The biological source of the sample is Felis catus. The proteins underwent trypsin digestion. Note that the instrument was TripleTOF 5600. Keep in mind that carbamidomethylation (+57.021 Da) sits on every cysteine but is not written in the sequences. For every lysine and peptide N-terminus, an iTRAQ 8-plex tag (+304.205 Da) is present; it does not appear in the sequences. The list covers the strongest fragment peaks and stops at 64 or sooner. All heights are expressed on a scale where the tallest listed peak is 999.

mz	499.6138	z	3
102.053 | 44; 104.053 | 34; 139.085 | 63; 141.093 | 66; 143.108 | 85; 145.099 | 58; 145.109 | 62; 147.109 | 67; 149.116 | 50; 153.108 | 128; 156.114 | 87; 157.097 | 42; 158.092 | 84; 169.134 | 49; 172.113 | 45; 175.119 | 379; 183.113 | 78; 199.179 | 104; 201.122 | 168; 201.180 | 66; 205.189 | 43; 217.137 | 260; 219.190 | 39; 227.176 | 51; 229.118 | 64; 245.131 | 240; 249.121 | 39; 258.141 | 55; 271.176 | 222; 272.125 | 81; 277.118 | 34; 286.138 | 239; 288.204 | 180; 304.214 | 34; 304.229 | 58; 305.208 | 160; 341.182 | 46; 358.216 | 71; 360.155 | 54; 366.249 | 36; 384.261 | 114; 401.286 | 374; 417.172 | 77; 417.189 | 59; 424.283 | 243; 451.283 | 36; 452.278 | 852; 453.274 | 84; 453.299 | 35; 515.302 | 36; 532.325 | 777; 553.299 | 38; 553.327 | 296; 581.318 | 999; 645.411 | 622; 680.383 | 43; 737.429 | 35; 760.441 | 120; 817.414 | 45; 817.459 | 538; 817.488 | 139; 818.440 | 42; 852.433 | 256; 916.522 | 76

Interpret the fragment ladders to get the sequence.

The 3+ precursor ion, m/z 499.6138, has neutral mass 1495.820 Da.

Reading the y ions from the C-terminus, with water plus a proton (19.018) as the start:
y1 175.119: +156.101 = R
y2 288.204: +113.085 = L/I
y3 401.286: +113.082 = L/I
y4 532.325: +131.039 = M
y5 645.411: +113.086 = L/I
y6 760.441: +115.030 = D
y7 817.459: +57.018 = G
y8 916.522: +99.063 = V
MH+ exceeds the last y ion by 580.30, corresponding to tentatively E + F, after taking off the terminal +304.21, order unknown

The b series is read from the N-terminus and starts from a proton (1.007):
b1 452.278: +451.271 = F with the terminal +304.21
b2 581.318: +129.040 = E
b3 680.383: +99.065 = V
b5 852.433: +172.050 = tentatively D + G, order unknown

The matched sequence, FEVGDIMLIR, has a theoretical mass of 1495.838 Da. The masses do not tell L from I, so that choice is not read from the ladders.

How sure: very strong
Annotated peaks:
* 102.05 = Imm-E
* 104.05 = Imm-M
* 157.10 = int VG
* 158.09 = y1-NH3
* 175.12 = y1
* 199.18 = int LI-CO
* 201.12 = int EV-CO
* 217.14 = int IM-CO
* 227.18 = int LI
* 229.12 = int EV
* 245.13 = int IM
* 271.18 = y2-NH3
* 272.13 = int VGD
* 286.14 = int EVG
* 288.20 = y2
* 358.22 = int IML
* 360.16 = int DIM
* 384.26 = y3-NH3
* 401.29 = y3
* 424.28 = a1
* 452.28 = b1
* 515.30 = y4-NH3
* 532.33 = y4
* 553.33 = a2
* 581.32 = b2
* 645.41 = y5
* 680.38 = b3
* 760.44 = y6
* 817.46 = y7
* 852.43 = b5
* 916.52 = y8